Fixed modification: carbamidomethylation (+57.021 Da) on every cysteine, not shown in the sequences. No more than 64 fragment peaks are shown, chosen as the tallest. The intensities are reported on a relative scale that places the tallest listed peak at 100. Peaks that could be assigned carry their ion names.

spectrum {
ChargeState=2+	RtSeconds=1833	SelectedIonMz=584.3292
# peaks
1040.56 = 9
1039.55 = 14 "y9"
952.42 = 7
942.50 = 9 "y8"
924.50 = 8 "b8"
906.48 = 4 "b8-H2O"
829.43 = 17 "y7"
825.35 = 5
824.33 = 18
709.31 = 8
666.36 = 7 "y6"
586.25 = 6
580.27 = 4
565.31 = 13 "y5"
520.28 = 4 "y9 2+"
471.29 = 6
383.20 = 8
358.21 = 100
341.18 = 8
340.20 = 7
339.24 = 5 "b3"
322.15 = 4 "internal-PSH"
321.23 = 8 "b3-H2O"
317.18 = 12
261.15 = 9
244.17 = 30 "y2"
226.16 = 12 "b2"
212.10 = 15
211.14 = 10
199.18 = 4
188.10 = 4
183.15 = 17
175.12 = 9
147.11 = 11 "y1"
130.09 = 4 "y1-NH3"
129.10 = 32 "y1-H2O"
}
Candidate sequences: {"KPIYTPSHPK": "99%"}
Mods: none
Elemental formula: C55H86N14O14
Monoisotopic mass: 1166.6448 Da
Precursor error: -0.8 ppm
Matched intensity: 41%
Backbone bonds with an ion: 7 of 9
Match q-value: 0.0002

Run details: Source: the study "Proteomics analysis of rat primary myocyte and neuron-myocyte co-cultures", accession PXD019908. Sample source (organism): Rattus norvegicus. Enzyme: trypsin. The peptides were measured on Q Exactive.